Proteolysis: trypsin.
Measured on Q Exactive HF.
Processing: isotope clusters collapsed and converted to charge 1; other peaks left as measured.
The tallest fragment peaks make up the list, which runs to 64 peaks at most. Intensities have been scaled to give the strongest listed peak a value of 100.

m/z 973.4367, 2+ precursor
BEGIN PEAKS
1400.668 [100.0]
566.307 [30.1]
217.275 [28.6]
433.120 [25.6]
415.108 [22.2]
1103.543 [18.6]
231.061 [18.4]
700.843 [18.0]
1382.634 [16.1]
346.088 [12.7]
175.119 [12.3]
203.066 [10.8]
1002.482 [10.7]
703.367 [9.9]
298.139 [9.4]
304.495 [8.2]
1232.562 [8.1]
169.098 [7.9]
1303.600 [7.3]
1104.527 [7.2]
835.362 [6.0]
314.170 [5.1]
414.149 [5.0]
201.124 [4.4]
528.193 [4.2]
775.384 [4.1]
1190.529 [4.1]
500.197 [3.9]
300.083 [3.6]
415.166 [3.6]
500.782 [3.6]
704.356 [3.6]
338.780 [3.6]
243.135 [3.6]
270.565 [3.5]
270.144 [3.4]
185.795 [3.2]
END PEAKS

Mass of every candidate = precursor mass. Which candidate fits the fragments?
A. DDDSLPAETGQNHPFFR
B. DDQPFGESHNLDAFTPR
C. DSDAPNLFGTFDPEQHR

The answer is A, DDDSLPAETGQNHPFFR.

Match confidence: confident
Assignments:
1400.668 y(12)
566.307 y(4)
433.120 b(4)
415.108 b(4)-H2O
1103.543 y(9)
231.061 b(2)
700.843 y(12)^2+
346.088 b(3)
175.119 y(1)
203.066 a(2)
1002.482 y(8)
703.367 y(5)
298.139 internal-PAE
169.098 internal-PA
201.124 internal-SL
528.193 b(5)-H2O